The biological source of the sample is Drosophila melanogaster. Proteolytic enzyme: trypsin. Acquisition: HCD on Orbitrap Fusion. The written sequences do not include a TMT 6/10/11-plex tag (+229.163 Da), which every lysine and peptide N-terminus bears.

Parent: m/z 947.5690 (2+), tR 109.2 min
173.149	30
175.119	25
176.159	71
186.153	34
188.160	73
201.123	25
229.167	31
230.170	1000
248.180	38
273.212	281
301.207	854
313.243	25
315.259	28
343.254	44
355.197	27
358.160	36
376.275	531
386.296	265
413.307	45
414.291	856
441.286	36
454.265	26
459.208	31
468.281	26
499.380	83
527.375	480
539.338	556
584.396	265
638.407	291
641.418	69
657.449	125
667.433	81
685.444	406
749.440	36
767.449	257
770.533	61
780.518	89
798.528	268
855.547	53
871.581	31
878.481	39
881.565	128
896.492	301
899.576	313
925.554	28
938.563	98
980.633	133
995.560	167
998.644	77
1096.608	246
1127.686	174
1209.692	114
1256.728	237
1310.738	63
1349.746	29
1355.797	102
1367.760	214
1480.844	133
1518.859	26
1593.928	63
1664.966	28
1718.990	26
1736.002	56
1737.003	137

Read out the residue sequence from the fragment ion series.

Precursor m/z 947.5690 at 2+ works out to 1893.123 Da neutral mass.

Starting from water plus a proton (19.018), the y series reads from the C-terminus:
y1 376.275: +357.257 = K(+229.16)
y2 539.338: +163.063 = Y
y3 638.407: +99.069 = V
y4 767.449: +129.042 = E
y5 896.492: +129.043 = E
y6 995.560: +99.068 = V
y7 1096.608: +101.048 = T
y8 1209.692: +113.084 = L/I
y9 1310.738: +101.046 = T
y10 1367.760: +57.022 = G
y11 1480.844: +113.084 = L/I
y12 1593.928: +113.084 = L/I
The last y ion falls 300.20 short of MH+, which corresponds to A with the terminal +229.16

Stepping through the b ions from the N-terminus, beginning from a proton (1.007):
b1 301.207: +300.200 = A with the terminal +229.16
b2 414.291: +113.084 = L/I
b3 527.375: +113.084 = L/I
b4 584.396: +57.021 = G
b5 685.444: +101.048 = T
b6 798.528: +113.084 = L/I
b7 899.576: +101.048 = T
b8 998.644: +99.068 = V
b9 1127.686: +129.042 = E
b10 1256.728: +129.042 = E
b11 1355.797: +99.069 = V
b12 1518.859: +163.062 = Y
Final b -> MH+ less water: 357.26 = K(+229.16)

AILGTLTVEEVYK matches; calculated mass 1893.123 Da. Caveat: nothing in these steps tells L from I.

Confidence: high
Peak labels:
  201.123 internal TV
  230.170 cleaved tag
  273.212 a1
  301.207 b1
  358.160 internal VEE
  376.275 y1
  386.296 a2
  414.291 b2
  459.208 internal TVEE
  499.380 a3
  527.375 b3
  539.338 y2
  584.396 b4
  638.407 y3
  657.449 a5
  667.433 b5-H2O
  685.444 b5
  749.440 y4-H2O
  767.449 y4
  770.533 a6
  780.518 b6-H2O
  798.528 b6
  871.581 a7
  878.481 y5-H2O
  881.565 b7-H2O
  896.492 y5
  899.576 b7
  938.563 prec-H2O++
  980.633 b8-H2O
  995.560 y6
  998.644 b8
  1096.608 y7
  1127.686 b9
  1209.692 y8
  1256.728 b10
  1310.738 y9
  1349.746 y10-H2O
  1355.797 b11
  1367.760 y10
  1480.844 y11
  1518.859 b12
  1593.928 y12